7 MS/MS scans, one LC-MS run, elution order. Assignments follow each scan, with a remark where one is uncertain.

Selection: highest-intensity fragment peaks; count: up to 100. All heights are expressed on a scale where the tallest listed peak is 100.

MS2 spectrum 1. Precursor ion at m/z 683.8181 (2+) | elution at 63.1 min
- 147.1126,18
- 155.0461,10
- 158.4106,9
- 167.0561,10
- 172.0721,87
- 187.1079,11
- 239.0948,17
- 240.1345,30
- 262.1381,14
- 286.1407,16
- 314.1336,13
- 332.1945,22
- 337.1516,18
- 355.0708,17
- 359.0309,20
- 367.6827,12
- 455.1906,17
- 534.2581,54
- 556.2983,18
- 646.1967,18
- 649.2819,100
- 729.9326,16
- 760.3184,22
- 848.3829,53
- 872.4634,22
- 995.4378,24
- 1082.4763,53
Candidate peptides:
- GNLSFAQN[Deamidated]SDGQK - confident, 98%
Modifications: deamidation on N8
Precursor neutral mass: 1365.622 Da
What each peak is:
y1: 147.1126
b2-NH3: 155.0461
b2: 172.0721
y3: 332.1945
y5: 534.2581
y6: 649.2819
y7-NH3: 760.3184
y8: 848.3829
y9: 995.4378
y10: 1082.4763

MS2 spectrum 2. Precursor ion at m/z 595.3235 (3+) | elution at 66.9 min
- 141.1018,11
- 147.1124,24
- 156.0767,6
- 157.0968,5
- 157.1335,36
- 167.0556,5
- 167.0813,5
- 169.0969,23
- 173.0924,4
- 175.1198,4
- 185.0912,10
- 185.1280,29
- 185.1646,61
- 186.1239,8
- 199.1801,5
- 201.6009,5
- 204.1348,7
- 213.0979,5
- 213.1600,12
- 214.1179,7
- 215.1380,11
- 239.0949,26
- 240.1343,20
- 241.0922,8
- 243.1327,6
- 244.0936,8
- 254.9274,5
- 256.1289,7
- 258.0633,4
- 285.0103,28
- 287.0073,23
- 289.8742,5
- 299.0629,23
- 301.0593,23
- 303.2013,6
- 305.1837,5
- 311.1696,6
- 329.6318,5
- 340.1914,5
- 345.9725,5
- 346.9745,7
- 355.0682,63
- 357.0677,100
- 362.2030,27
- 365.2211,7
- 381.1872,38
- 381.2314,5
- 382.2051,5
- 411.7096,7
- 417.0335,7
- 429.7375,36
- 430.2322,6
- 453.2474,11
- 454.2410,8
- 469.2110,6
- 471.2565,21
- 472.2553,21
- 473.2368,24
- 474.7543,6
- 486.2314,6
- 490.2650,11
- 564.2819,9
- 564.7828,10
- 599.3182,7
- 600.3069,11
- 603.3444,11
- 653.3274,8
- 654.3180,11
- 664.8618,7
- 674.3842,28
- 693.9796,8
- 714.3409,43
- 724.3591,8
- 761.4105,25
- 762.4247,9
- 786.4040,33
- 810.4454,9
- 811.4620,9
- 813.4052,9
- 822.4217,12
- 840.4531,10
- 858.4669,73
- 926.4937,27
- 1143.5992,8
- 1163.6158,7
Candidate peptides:
- IVNEK[Carbamidomethyl]GLDPSAIQGTGK - likely, 75%
Precursor neutral mass: 1782.949 Da
What each peak is:
y1: 147.1124
y4-NH3^2+: 173.0924
a2: 185.1646
y2-H2O: 186.1239
y2: 204.1348
b2: 213.1600
int(PSA): 256.1289
y3: 305.1837
y4: 362.2030
y9^2+: 429.7375
int(K[Carbamidomethyl]GLD): 471.2565
y5-H2O: 472.2553
y5-NH3: 473.2368
int(NEK[Carbamidomethyl]G): 486.2314
y5: 490.2650
y6: 603.3444
y13^2+: 664.8618
y7: 674.3842
y8: 761.4105
y15^2+: 786.4040
b7: 811.4620
y9-H2O: 840.4531
y9: 858.4669
b8: 926.4937
y12: 1143.5992
b11-H2O: 1163.6158

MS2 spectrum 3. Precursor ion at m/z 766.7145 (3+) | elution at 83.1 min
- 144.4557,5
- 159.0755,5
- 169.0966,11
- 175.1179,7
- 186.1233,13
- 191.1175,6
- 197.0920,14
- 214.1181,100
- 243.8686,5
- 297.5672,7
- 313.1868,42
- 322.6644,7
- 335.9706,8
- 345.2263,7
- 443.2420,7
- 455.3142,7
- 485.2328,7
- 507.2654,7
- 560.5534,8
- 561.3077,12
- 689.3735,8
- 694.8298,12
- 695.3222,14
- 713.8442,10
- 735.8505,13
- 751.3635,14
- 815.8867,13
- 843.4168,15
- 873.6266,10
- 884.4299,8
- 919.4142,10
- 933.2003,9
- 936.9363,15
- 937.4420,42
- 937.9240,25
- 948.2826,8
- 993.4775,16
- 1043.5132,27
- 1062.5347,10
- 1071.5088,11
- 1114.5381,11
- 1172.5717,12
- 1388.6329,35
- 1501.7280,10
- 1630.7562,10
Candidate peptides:
- VNVLNQEISETTSH[Carbamidomethyl]QSEGIR - likely, 70%
Precursor neutral mass: 2297.122 Da
What each peak is:
y1: 175.1179
a2: 186.1233
b2-NH3: 197.0920
b2: 214.1181
b3: 313.1868
y3: 345.2263
int(LNQE): 485.2328
y5: 561.3077
y12^2+: 694.8298
y13^2+: 751.3635
y14^2+: 815.8867
y16^2+: 936.9363
y17^2+: 993.4775
b19^2+: 1062.5347
y9: 1071.5088
y10: 1172.5717
y12: 1388.6329
y13: 1501.7280
y14: 1630.7562

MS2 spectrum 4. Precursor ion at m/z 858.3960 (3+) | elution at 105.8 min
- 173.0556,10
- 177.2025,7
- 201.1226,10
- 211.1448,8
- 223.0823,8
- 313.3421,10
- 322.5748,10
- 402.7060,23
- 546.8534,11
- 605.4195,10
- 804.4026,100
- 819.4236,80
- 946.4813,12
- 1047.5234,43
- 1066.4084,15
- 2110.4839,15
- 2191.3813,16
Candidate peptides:
- DFPM[Oxidation]SVNSASSGETVTAAPASGMVSR at M+1 - possible, 60%
Precursor neutral mass: 2572.166 Da (M+1 peak)
What each peak is:
int(TV): 201.1226
y8^2+: 402.7060
y8: 804.4026
y10: 946.4813
y11: 1047.5234

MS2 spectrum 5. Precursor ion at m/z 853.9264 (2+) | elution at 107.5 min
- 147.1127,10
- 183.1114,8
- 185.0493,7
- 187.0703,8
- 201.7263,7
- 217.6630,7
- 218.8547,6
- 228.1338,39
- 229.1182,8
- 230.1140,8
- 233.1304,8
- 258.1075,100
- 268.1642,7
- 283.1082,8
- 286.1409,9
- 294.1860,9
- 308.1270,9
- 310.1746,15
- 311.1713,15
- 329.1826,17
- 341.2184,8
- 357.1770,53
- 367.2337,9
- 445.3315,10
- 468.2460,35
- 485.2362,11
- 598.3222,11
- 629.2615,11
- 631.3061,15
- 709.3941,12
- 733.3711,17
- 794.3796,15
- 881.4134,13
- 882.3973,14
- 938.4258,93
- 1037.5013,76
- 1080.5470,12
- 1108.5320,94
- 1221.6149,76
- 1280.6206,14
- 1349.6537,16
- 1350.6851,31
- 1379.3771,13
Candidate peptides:
- AGEVQLAVGSYYSAYK at M+1 - confident, 99%
Modifications: none
Precursor neutral mass: 1705.838 Da (M+1 peak)
What each peak is:
y1: 147.1127
int(GE): 187.0703
int(VQ): 228.1338
int(EV): 229.1182
a3: 230.1140
b3: 258.1075
int(GEV): 286.1409
int(GSY): 308.1270
y2: 310.1746
a4: 329.1826
int(VQL): 341.2184
b4: 357.1770
y4: 468.2460
b5: 485.2362
b6: 598.3222
y5: 631.3061
y6: 794.3796
y7: 881.4134
y8: 938.4258
y9: 1037.5013
y10: 1108.5320
y11: 1221.6149
y12: 1349.6537

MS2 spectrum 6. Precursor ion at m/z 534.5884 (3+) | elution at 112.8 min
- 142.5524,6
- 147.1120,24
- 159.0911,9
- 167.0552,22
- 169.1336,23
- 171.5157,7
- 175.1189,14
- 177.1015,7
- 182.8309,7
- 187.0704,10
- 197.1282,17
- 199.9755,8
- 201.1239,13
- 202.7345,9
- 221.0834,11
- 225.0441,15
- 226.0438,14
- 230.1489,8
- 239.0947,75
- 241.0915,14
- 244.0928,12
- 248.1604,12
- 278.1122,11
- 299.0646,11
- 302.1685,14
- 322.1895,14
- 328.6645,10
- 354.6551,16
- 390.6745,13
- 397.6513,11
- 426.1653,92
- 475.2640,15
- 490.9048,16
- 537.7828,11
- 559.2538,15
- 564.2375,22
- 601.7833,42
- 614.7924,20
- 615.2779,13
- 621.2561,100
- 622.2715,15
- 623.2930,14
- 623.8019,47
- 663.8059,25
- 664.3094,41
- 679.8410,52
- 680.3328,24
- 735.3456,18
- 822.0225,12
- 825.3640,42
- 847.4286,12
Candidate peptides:
- GGELGANVDIYNLTK with a calcium ion in place of two protons (+37.947 Da); the site is not settled - unlikely, 30%
Precursor neutral mass: 1600.743 Da
What each peak is:
y1: 147.1120
y2-H2O: 230.1489
b3: 244.0928
y2: 248.1604
y9^2+: 559.2538
y11^2+: 623.2930
y12^2+: 679.8410
b8-H2O: 680.3328
y13-H2O^2+: 735.3456

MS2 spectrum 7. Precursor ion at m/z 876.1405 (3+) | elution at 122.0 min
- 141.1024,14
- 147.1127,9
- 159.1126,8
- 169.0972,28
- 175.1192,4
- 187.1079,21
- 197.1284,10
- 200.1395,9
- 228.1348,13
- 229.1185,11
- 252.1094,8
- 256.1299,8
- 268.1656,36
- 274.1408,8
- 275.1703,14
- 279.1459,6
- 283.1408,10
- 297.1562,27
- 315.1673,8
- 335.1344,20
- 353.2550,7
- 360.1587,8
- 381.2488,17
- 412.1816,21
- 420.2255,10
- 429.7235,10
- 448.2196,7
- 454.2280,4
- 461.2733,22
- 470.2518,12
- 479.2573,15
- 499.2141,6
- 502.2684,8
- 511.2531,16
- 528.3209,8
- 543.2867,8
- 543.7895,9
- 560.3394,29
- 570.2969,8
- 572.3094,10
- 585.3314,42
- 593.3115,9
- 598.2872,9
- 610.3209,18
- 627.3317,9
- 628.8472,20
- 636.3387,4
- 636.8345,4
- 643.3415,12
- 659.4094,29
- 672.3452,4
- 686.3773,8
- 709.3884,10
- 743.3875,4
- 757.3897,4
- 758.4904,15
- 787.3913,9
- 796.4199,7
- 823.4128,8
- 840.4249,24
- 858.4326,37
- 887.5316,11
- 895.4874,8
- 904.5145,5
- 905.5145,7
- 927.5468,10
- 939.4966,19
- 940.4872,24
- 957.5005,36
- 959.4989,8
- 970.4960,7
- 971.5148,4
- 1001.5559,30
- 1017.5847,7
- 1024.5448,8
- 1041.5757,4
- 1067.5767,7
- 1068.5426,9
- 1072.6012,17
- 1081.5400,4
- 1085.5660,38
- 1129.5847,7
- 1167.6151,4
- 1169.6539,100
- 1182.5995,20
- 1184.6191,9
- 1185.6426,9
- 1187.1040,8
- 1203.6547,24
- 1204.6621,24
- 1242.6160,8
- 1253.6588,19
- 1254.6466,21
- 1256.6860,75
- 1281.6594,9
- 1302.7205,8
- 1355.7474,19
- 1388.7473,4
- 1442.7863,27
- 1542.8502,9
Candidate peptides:
- PAVIFDNTVQVSVSPANEVVVK[Carboxymethyl]GAK - possible, 40%
- APVIFDNTVQVSVSPANEVVVK[Carboxymethyl]GAK - unlikely, 35%
Precursor neutral mass: 2625.400 Da
What each peak is, assuming the first:
a2: 141.1024
y1: 147.1127
int(VS-CO): 159.1126
b2: 169.0972
int(VS): 187.1079
y2-H2O: 200.1395
int(VQ): 228.1348
int(EV): 229.1185
int(SPA): 256.1299
b3: 268.1656
int(SVS): 274.1408
y3: 275.1703
int(PAN): 283.1408
int(NTV-H2O): 297.1562
int(NTV): 315.1673
a4: 353.2550
b4: 381.2488
int(PANE): 412.1816
y4: 461.2733
int(PANEV): 511.2531
b5: 528.3209
y5: 560.3394
y11^2+: 585.3314
int(PANEVV): 610.3209
y12^2+: 628.8472
b6: 643.3415
y6: 659.4094
b7: 757.3897
b8-H2O: 840.4249
b8: 858.4326
y8: 887.5316
b9-H2O: 939.4966
b9-NH3: 940.4872
b9: 957.5005
y9: 1001.5559
b10-NH3: 1068.5426
y10: 1072.6012
b10: 1085.5660
b11-NH3: 1167.6151
y11: 1169.6539
b11: 1184.6191
b12-H2O: 1253.6588
b12-NH3: 1254.6466
y12: 1256.6860
y13: 1355.7474
y14: 1442.7863

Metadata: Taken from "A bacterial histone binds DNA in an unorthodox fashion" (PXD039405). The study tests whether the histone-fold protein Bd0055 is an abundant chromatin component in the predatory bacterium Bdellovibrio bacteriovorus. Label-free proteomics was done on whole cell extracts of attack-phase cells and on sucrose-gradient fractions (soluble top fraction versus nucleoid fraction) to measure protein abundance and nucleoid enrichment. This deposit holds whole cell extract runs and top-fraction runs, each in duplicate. Recorded for this sample: organism: Bdellovibrio bacteriovorus; material: cells; extract: whole cell extract; method: Q Exactive, HCD, 120 min gradient. Proteins were proteolysed with trypsin. Acquired with HCD fragmentation.